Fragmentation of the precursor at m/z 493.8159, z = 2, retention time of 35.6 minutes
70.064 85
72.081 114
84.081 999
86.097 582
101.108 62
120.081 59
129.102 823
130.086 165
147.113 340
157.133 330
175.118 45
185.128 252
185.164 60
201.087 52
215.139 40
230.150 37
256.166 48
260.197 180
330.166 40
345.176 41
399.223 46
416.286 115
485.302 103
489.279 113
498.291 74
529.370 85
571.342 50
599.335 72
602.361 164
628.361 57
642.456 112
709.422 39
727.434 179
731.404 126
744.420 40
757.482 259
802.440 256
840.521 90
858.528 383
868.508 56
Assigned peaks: 147.113 is y1, 260.197 is y2, 416.286 is y4, 529.370 is y5, 642.456 is y6, 757.482 is y7, 858.528 is y8, 230.150 is b2, 345.176 is b3, 571.342 is b5, 628.361 is b6, 727.434 is b7, 840.521 is b8, 129.102 is y1-H2O, 130.086 is y1-NH3, 709.422 is b7-H2O, 101.108 is a1, 485.302 is p-NH3++, 330.166 is TDL internal, 399.223 is DLLG internal, 72.081 is immonium V, 84.081 is immonium K-NH3, 86.097 is immonium L/I
Suggested sequence: KTDLLGVIK
Estimated probability: 99%
Error: +0.1 ppm; Share of listed intensity explained: 72%; Backbone bonds with an ion: 8 of 8; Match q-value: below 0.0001; Protein match: Malic enzyme (SMACR_00563, A0A8S9A138); Position in protein: 386-394; Organism: Sordaria macrospora; Observed mass: 985.617 Da
Probable second peptide in the scan: ALAEISNLR [z=2] - 175.118 is y1, 185.128 is b2, 256.166 is b3, 489.279 is y4, 498.291 is b5, 602.361 is y5, 731.404 is y6, 802.440 is y7

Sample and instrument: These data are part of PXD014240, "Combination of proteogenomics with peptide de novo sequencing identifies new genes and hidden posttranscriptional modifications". The origin of the sample is Sordaria macrospora. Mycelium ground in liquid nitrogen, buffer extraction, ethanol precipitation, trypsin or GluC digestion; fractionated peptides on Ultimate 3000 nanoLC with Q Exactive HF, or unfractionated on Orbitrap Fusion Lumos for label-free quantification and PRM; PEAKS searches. Sample conditions: strain: R19027 (wild type); genotype: wild type; genome: PRJNA391581; material: mycelium; time: 7 days; medium: BMM liquid medium; method: trypsin digestion, pH 8. Digest: trypsin.